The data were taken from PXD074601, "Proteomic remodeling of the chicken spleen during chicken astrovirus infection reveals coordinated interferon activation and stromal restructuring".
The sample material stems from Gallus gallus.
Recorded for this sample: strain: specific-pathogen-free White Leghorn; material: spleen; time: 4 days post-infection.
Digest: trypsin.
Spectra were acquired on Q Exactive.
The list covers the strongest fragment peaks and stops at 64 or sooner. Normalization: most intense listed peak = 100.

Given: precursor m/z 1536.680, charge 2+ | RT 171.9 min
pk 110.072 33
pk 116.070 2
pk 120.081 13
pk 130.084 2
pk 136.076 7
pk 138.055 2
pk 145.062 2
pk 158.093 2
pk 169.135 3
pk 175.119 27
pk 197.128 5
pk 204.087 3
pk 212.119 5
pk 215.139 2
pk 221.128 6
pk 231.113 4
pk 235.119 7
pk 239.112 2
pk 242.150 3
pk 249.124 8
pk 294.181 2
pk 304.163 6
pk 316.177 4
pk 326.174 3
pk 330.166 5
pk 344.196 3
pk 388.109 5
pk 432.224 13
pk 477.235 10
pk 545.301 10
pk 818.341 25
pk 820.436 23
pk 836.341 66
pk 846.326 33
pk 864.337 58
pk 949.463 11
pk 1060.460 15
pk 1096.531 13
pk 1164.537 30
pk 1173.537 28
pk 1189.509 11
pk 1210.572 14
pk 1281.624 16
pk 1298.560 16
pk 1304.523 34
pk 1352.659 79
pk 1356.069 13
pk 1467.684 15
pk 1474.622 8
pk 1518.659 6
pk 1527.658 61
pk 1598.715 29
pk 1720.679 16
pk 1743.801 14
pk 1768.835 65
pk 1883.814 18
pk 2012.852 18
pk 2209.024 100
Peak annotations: imm(H) 110.072, imm(F) 120.081, y1-NH3 158.093, internal PV-CO 169.135, y1 175.119, internal PV 197.128, internal TL 215.139, a2 221.128, b2-H2O 231.113, internal HP 235.119, internal TH 239.112, internal LQ 242.150, b2 249.124, y2 304.163, internal TLD 330.166, b3-H2O 344.196, internal C[Methylthio]TH 388.109, y3 432.224, b4 477.235, y4 545.301, y6 820.436, a7 836.341, b7-H2O 846.326, b7 864.337, y7 949.463, b9 1060.460, y8 1096.531, y20-H2O++ 1164.537, y20++ 1173.537, b10 1189.509, y9 1210.572, y10 1281.624, y22++ 1298.560, b11 1304.523, y11 1352.659, y23++ 1356.069, y12 1467.684, b13 1474.622, p-H2O++ 1527.658, y13 1598.715, b15 1720.679, y15 1768.835, y19 2209.024
Peptide matches:
* FTLDC[Methylthio]THPVEDGIMDAANFEQFLQER, probability 0.99
PTMs: methylthio (MMTS) blocking on C5 | Elemental formula: C133H198N34O44S3 | Monoisotopic mass: 3071.3463 Da | Intensity explained: 89% | Cleavages seen: 20 of 25 | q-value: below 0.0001 | Measured neutral mass: 3071.345 Da